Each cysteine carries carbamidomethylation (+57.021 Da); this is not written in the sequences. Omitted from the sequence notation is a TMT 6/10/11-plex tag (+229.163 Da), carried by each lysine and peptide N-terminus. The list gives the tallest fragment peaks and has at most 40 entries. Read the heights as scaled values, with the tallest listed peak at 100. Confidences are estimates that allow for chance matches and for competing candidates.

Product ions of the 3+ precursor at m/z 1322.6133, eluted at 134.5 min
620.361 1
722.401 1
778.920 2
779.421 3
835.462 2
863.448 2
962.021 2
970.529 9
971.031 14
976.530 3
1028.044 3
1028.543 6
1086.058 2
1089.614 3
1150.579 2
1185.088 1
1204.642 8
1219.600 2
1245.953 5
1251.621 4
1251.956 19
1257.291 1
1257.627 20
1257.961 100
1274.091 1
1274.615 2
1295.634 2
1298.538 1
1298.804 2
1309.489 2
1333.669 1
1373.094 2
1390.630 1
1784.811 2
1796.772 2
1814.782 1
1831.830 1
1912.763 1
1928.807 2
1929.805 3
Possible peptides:
* NYINEILDES(ph)S(ph)EDDGNVINSSYEENKK - 0.90
Modifications: phosphorylation on S10 and phosphorylation on S11; Chemical formula: C154[13C]12H262N37[15N]3O67P2; Intensity explained: 26%; Bonds covered: 9 of 26; Species: Plasmodium falciparum; Order not shown by the fragments: N1-I3, N4-E5, E9-D13, G15-V17, N19-K27
Fragment annotation:
b3: 620.361
y9++: 778.920
y9++ isotope: 779.421
y10++: 835.462
b5: 863.448
y13-NH3++: 962.021
y13++: 970.529
y13++ isotope: 971.031
b6: 976.530
y14++: 1028.044
y14++ isotope: 1028.543
b7: 1089.614
b8: 1204.642
y19-NH3++: 1373.094
b14-H3PO4: 1928.807
b14-H3PO4 isotope: 1929.805

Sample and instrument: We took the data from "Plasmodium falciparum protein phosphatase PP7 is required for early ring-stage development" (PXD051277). The sample was sourced from Plasmodium falciparum 3D7. Experimental condition: strain: 3D7 DiCre PP7-HA:loxP; material: schizonts (saponin-lysed parasite pellet); medium: RPMI 1640 with Albumax II in human erythrocytes; extract: SMOAC phosphopeptide enrichment, basic reversed-phase fractionation; tmt channels: vehicle (DMSO) vs rapamycin-induced PP7 disruption, 5 each; fraction: fraction 4. Cleaved with trypsin. Which instrument and fragmentation? Orbitrap Eclipse and CID.